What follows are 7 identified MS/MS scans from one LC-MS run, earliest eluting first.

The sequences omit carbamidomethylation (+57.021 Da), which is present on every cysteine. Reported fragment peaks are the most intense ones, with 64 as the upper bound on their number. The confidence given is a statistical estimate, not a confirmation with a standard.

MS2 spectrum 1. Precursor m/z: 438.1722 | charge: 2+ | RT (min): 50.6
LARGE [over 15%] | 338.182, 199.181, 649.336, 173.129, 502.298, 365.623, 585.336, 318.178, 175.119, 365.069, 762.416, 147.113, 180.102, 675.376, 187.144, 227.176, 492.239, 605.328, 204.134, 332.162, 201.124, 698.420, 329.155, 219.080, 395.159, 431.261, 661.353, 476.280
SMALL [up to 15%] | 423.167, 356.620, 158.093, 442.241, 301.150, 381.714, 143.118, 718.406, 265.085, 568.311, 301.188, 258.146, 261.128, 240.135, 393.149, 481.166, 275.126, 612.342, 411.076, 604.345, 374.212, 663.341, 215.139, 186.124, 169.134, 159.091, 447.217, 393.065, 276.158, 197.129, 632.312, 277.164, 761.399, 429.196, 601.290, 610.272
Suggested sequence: M[Oxidation]AM[Oxidation]DGYR (0.90)
Monoisotopic mass: 874.3313 Da
Intensity explained: 13%
Bonds covered: 3 of 6
Observed mass: 874.330 Da
Fragment annotation:
338.18: y2
175.12: y1
219.08: b2
158.09: y1-NH3
Probable second peptide in the scan: ILM[Oxidation]AINGK, 2+, precursor 438.25. Ions: y1 147.11, y2 204.13, b2 227.18, y3 318.18, b3 374.21, y4 431.26, y5 502.30, y6 649.34, y7 762.42

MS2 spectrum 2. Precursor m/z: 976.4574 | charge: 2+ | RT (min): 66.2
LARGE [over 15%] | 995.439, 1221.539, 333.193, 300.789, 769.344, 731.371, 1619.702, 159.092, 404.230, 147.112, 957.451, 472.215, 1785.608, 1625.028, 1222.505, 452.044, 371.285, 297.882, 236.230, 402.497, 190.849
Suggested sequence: RGEEPAEPEPEPTEAWK (0.90)
Monoisotopic mass: 1950.8959 Da
Intensity explained: 68%
Bonds covered: 7 of 16
Observed mass: 1950.900 Da
Fragment annotation:
995.44: b9
1221.54: b11
333.19: y2
769.34: b7
731.37: y6
1619.70: b15
159.09: imm(W)
404.23: y3
147.11: y1
957.45: y8
472.22: b4

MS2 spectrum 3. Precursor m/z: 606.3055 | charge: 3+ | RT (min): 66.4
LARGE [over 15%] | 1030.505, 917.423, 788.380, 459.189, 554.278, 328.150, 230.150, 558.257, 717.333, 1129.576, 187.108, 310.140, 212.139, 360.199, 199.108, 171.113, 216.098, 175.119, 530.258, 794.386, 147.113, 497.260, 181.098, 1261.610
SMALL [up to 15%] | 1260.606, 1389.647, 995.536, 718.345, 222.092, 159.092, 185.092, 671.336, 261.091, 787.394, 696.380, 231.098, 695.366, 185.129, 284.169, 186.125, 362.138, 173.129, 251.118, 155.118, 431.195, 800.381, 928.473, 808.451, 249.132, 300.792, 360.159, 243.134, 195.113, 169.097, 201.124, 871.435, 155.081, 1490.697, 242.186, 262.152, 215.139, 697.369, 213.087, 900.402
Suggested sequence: TKPTEMVIEAYGHGQR (0.99)
Monoisotopic mass: 1815.8938 Da
Intensity explained: 73%
Bonds covered: 13 of 15
Observed mass: 1815.895 Da
Fragment annotation:
1030.51: y9
917.42: y8
788.38: y7
459.19: PTEM internal
554.28: y5
328.15: PTE internal
230.15: b2
558.26: PTEMV internal
717.33: y6
1129.58: y10
310.14: PTE-H2O internal
212.14: b2-H2O
360.20: y3
199.11: PT internal
171.11: PT-CO internal
175.12: y1
794.39: y14²⁺
497.26: y4
181.10: PT-H2O internal
1261.61: y11 M+1
1260.61: y11
1389.65: y12
261.09: EM internal
787.39: b7
231.10: TE internal
362.14: TEM internal
249.13: y4²⁺
360.16: EMV internal
243.13: IE internal
1490.70: y13
215.14: IE-CO internal
213.09: TE-H2O internal
900.40: y8-NH3

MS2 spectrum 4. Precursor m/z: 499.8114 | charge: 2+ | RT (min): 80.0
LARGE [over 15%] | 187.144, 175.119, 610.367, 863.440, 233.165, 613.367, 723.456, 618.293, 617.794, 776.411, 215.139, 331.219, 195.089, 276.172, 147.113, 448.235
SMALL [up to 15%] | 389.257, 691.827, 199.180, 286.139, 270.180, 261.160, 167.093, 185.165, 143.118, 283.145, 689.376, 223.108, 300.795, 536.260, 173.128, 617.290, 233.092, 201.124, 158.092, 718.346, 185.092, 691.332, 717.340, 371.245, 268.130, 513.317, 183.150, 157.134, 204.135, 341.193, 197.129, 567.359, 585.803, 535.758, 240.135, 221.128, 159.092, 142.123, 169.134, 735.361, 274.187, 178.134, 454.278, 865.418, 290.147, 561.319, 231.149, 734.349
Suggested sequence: FKLPPQLR (0.98)
Monoisotopic mass: 997.6073 Da
Intensity explained: 23%
Bonds covered: 4 of 7
Observed mass: 997.608 Da
Fragment annotation:
175.12: y1
610.37: y5
723.46: y6
276.17: b2
389.26: b3
158.09: y1-NH3
371.25: b3-H2O
513.32: y4

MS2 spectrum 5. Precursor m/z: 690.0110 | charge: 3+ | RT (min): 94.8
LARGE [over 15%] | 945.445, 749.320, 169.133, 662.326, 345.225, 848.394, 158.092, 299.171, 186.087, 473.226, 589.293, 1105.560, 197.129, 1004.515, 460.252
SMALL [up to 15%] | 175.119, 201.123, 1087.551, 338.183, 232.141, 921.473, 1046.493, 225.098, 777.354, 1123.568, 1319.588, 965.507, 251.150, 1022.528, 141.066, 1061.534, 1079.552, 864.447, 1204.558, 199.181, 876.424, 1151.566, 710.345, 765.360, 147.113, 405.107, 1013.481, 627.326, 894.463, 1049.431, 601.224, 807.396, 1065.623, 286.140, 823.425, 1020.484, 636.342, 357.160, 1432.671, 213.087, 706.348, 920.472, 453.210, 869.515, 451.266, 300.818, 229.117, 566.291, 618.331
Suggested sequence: NALISHLDGTTPVCEDIGR (0.99)
Monoisotopic mass: 2067.0055 Da
Intensity explained: 77%
Bonds covered: 15 of 18
Observed mass: 2067.011 Da
Fragment annotation:
945.45: y8
749.32: y6
169.13: PV-CO internal
345.23: y3
848.39: y7
158.09: a2
299.17: b3
186.09: b2
473.23: y8²⁺
589.29: y5
1105.56: b11-H2O
197.13: PV internal
1004.52: b10-H2O
460.25: y4
175.12: y1
201.12: IS internal
338.18: ISH internal
232.14: y2
921.47: b9
1046.49: y9
225.10: SH internal
1123.57: b11
1319.59: y12
251.15: HL internal
1022.53: b10
864.45: b8
1204.56: y11
876.42: y16-H2O²⁺
405.11: CED internal
601.22: PVCED internal
286.14: LDG internal
636.34: b6
357.16: PVC internal
1432.67: y13
453.21: SHLD internal
451.27: LISH internal
229.12: LD internal
618.33: b6-H2O

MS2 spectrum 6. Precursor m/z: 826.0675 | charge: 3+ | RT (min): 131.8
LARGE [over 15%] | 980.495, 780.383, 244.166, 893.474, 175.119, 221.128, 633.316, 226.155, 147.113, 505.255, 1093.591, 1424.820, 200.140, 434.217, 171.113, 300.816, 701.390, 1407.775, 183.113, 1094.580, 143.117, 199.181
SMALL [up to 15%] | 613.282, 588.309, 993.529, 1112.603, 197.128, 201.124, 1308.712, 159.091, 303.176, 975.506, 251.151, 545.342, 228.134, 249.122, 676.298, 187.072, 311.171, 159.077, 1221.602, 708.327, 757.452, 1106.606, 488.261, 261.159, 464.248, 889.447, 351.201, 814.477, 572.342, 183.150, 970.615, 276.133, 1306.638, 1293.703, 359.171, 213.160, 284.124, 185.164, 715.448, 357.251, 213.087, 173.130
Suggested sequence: AVTGYTDPYTGEQISLFQAMQR (0.99)
Monoisotopic mass: 2475.1740 Da
Intensity explained: 50%
Bonds covered: 11 of 21
Observed mass: 2475.181 Da
Fragment annotation:
980.50: y8
780.38: y6
244.17: a3
893.47: y7
175.12: y1
633.32: y5
505.26: y4
1093.59: y9
434.22: y3
171.11: b2
183.11: VT-H2O internal
143.12: a2
201.12: VT internal
303.18: y2
676.30: PYTGEQ internal
187.07: GE internal
311.17: b4-H2O
159.08: TG internal
708.33: b7
261.16: LF internal
276.13: FQ internal
213.09: DP internal
173.13: VT-CO internal

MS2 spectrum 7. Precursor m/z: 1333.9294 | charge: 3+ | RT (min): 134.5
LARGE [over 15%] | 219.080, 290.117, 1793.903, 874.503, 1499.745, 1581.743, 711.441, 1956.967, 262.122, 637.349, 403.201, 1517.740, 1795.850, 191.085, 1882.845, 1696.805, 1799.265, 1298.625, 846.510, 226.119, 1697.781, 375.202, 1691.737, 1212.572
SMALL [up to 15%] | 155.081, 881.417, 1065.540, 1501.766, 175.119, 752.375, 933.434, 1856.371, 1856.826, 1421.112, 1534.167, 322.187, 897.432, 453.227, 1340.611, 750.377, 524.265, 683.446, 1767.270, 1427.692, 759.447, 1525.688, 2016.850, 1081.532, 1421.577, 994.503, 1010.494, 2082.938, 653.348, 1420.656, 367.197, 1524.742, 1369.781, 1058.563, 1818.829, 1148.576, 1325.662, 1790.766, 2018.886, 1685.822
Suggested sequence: M[Oxidation]AAISESNINLCGSHCGVSIGEDGPSQM[Oxidation]ALEDLAMFR (0.99)
Monoisotopic mass: 3998.7577 Da
Intensity explained: 45%
Bonds covered: 17 of 36
Observed mass: 3998.766 Da
Fragment annotation:
219.08: b2
290.12: b3
1581.74: y14
262.12: a3
637.35: y5
403.20: b4
1517.74: y14-CH4SO
191.09: a2
1882.85: y17
226.12: b3-CH4SO
1212.57: y10
155.08: b2-CH4SO
881.42: y7
1065.54: y9
175.12: y1
752.38: y6
933.43: b9
1534.17: y28²⁺
322.19: y2
453.23: y3
524.27: y4
994.50: y8
2082.94: y19
1818.83: y17-CH4SO
1148.58: y10-CH4SO
1790.77: y33-NH3²⁺

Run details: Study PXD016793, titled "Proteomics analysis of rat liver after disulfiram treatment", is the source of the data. The sample was prepared from Rattus norvegicus. Experimental condition: strain: Sprague-Dawley; material: liver; treatment: disulfiram; dose: 100 mg/kg body weight; medium: standard diet; time: 12 weeks. Proteins were proteolysed with trypsin. MS instrument: Q Exactive | fragmentation: HCD.